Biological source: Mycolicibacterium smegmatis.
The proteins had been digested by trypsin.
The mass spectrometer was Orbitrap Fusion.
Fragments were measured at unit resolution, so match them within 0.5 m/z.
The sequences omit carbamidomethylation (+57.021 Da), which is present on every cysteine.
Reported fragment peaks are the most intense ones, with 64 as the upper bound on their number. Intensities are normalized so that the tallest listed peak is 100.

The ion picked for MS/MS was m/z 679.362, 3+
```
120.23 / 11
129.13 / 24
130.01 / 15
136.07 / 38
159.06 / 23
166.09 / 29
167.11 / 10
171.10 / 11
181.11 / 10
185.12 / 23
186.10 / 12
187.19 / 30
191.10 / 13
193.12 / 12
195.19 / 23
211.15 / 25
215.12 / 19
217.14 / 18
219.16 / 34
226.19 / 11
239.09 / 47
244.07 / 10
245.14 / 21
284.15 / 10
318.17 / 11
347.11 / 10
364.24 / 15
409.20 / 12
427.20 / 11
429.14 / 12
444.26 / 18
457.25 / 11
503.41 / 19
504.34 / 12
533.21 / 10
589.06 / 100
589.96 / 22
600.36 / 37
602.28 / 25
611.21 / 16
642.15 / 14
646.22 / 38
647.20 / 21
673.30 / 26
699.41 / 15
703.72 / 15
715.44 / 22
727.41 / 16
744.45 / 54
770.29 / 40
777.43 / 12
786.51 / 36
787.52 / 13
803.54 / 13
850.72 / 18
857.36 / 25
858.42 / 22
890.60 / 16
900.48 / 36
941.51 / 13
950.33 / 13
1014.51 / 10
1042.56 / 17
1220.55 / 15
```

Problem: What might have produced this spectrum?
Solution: FAVLAAGWPEHIPGTTVNR
Estimated confidence: confident

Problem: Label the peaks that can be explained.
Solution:
245.14 y4²⁺
744.45 y7
857.36 y8
429.14 y8²⁺
1220.55 y11
611.21 y11²⁺
703.72 y12²⁺
803.54 y15²⁺
219.16 b2
318.17 b3
457.25 b9²⁺
1042.56 b10
900.48 y17-H2O²⁺
191.10 a2
673.30 precursor-H2O³⁺
159.06 imm W

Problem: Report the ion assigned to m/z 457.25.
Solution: m/z 457.25 represents b9²⁺, namely the first 9 residues (FAVLAAGWP), charge 2+.

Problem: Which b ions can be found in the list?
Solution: b2, b3, b9 and b10.